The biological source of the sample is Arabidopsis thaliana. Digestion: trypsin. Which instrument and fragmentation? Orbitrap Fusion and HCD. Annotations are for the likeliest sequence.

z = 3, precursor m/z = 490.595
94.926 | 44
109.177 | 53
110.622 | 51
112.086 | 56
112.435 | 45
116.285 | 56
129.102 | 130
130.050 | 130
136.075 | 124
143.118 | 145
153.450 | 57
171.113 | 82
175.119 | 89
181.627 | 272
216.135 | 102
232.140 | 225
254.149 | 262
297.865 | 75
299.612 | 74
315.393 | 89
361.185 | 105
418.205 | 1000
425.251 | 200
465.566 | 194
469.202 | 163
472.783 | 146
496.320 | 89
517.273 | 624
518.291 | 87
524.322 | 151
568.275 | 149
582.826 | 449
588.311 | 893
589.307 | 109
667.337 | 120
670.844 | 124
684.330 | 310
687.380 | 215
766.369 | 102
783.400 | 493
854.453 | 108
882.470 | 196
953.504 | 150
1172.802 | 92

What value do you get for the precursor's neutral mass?
1468.763 Da, where the mass equals 3 times (m/z − 1.00728).

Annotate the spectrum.
112.086 → immonium R-NH3
143.118 → internal VA-CO
171.113 → internal VA
175.119 → y_1
216.135 → b_2
232.140 → y_2
361.185 → y_3
418.205 → y_4
469.202 → internal PQGGE
517.273 → y_5
568.275 → internal PQGGEV
588.311 → y_6
684.330 → b_7
687.380 → y_7
766.369 → b_8-NH3
783.400 → b_8
882.470 → b_9
953.504 → b_10

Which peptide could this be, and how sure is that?
SKPQGGEVVAVGEGR - very strong, 98%

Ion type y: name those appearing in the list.
y1, y2, y3, y4, y5, y6 and y7.

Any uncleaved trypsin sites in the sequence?
Missed sites: 0.

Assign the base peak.
Identity of m/z 418.205: y_4 - the last 4 residues (GEGR), charge 1+.